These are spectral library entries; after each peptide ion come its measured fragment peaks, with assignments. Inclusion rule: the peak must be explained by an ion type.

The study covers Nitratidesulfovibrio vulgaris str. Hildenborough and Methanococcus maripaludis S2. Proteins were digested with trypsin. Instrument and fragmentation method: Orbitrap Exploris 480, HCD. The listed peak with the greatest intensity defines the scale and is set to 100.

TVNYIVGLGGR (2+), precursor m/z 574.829
948.529 <100> y9
558.337 <80> y6
173.129 <80> a2
671.424 <58> y7
459.269 <48> y5
834.486 <34> y8
315.167 <27> b3
201.126 <27> b2
175.120 <18> y1
391.199 <14> internal-NYI
Confidence in the match: confident

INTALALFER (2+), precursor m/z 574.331
920.524 <100> y8
748.439 <83> y6
635.354 <82> y5
819.476 <58> y7
228.135 <39> b2
1034.565 <38> y9
564.316 <30> y4
311.172 <20> b3-H2O
451.231 <17> y3
329.183 <17> b3
508.780 <15> y9-H2O++
175.120 <13> y1
382.210 <12> b4-H2O
1017.547 <10> y9-NH3
451.758 <10> y8-H2O++
1016.555 <10> y9-H2O
211.109 <10> b2-NH3
200.141 <10> a2
216.100 <9> internal-NT
400.220 <8> b4
287.137 <7> y2-NH3
434.206 <5> y3-NH3
383.197 <5> b4-NH3
547.293 <3> y4-NH3
304.164 <3> y2
173.093 <3> internal-TA
902.511 <3> y8-H2O
Confidence in the match: confident

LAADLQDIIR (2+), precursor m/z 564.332
943.525 <100> y8
185.129 <48> b2
872.488 <46> y7
1014.562 <43> y9
157.134 <42> a2
757.460 <40> y6
644.375 <39> y5
516.316 <22> y4
401.288 <12> y3
175.120 <11> y1
371.193 <10> b4
288.204 <8> y2
258.110 <7> internal-AAD
256.167 <6> b3
627.349 <5> y5-NH3
379.232 <4> y6++
300.158 <3> internal-ADL
115.087 <3> internal-AA-CO
143.082 <3> internal-AA
456.283 <3> a5
855.455 <3> y7-NH3
926.502 <3> y8-NH3
187.071 <3> internal-AD
343.200 <2> a4
740.436 <2> y6-NH3
484.278 <2> b5
357.179 <2> internal-DLQ
242.151 <2> internal-LQ
Confidence in the match: fairly confident

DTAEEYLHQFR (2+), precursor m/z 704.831
587.306 <100> y4
863.455 <79> y6
992.497 <79> y7
700.391 <63> y5
1121.540 <56> y8
270.109 <50> b3-H2O
450.247 <41> y3
596.792 <39> y9++
1192.580 <38> y9
199.072 <38> b2-H2O
217.082 <25> b2
189.087 <23> a2
417.162 <22> b4
322.188 <20> y2
546.204 <19> b5
561.272 <18> y8++
647.319 <17> y10++
695.824 <16> p-H2O++
175.119 <16> y1
201.087 <16> internal-AE
552.268 <14> y8-H2O++
288.119 <14> b3
709.268 <13> b6
330.129 <12> internal-AEE
496.752 <12> y7++
259.093 <9> internal-EE
432.236 <9> y6++
Confidence in the match: confident